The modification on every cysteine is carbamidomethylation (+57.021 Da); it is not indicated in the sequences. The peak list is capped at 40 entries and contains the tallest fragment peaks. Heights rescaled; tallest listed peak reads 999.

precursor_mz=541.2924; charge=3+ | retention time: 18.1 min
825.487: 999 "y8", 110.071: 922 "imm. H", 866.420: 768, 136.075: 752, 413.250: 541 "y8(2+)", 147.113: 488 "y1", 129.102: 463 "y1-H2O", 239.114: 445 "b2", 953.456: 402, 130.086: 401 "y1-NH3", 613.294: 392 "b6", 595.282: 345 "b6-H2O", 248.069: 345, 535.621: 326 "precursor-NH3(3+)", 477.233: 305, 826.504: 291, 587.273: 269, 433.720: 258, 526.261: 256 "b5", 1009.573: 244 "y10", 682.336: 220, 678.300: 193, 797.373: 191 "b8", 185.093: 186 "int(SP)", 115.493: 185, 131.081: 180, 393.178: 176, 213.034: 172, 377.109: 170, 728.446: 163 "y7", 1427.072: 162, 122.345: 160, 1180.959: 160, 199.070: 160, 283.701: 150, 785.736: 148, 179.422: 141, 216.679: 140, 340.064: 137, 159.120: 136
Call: HTTSVSPSPAGRSPLK
Probability correct: 0.90
Competing matches: nothing close
Modifications: none
Molecular formula: C69H116N22O23
Theoretical neutral mass: 1620.8584 Da
Intensity explained: 51%
Bonds covered: 6 of 15
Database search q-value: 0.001
Observed mass: 1620.855 Da
Order taken from the database: H1-T2, T3-V5, P7-S8, A10-L15
Likely co-fragmented peptide: SCEAGYSPSYKEDK (3+), giving 248.069: b2, 377.109: b3, 682.336: y5, 866.420: y7, 953.456: y8

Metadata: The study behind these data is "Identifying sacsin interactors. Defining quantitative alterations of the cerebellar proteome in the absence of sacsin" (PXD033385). The study covers Homo sapiens and Mus musculus. The sample: strain: C57BL/6; material: cerebellum; genotype: wild type; extract: whole tissue lysate (8 M urea); method: Orbitrap Exploris 480. Protease for the digest: trypsin. Ions fragmented via HCD.